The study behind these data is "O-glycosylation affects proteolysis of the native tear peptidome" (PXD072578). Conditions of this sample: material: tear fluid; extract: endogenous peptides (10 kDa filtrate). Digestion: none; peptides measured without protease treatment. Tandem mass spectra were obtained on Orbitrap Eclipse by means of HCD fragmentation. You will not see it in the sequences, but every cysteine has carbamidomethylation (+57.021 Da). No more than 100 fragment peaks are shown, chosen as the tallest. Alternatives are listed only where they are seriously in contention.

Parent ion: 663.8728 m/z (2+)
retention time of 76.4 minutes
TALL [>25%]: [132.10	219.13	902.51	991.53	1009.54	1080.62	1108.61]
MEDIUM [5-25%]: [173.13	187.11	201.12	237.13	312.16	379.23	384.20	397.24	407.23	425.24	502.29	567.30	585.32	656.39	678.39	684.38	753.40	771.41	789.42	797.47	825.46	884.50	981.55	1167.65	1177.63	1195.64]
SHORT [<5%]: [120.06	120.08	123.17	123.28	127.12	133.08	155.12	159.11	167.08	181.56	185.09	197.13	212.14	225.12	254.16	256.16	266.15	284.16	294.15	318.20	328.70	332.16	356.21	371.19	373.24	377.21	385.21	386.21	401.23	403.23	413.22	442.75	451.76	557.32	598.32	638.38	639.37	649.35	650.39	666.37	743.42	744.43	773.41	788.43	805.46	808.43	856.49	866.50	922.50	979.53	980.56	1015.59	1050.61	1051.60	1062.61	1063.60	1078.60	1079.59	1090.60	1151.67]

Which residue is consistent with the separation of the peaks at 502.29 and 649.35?
The two peaks differ by 147.06; this matches phenylalanine (F), residue mass 147.07.

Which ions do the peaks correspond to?
132.10	y1 +L
219.13	y2 +S
318.20	y3 +V
502.29	y5 +PS
649.35	y6 +F
805.46	y7 +R
403.23	y7 2+
902.51	y8 +P
451.76	y8 2+
1015.59	y9 +L
225.12	b2 +(-17.03)-QL
312.16	b3 +S
425.24	b4 +L
678.39	b6 +PR
825.46	b7 +F
922.50	b8 +P
1009.54	b9 +S
1108.61	b10 +V
1195.64	b11 +S
598.32	b11 2+
201.12	y2-H2O
788.43	y7-NH3
884.50	y8-H2O
442.75	y8-H2O 2+
294.15	b3-H2O
407.23	b4-H2O
808.43	b7-NH3
991.53	b9-H2O
1090.60	b10-H2O
1177.63	b11-H2O
197.13	a2
284.16	a3
397.24	a4
797.47	a7
981.55	a9
1080.62	a10
1167.65	a11
159.11	internal SV-CO
167.08	internal PS-H2O
185.09	internal PS
187.11	internal SV
254.16	internal PR
371.19	internal PSVS
401.23	internal PRF
585.32	internal PRFPS
684.38	internal PRFPSV
120.08	Imm-F

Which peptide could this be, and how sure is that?
* (-17.03)-QLSLPRFPSVSL, probability 99%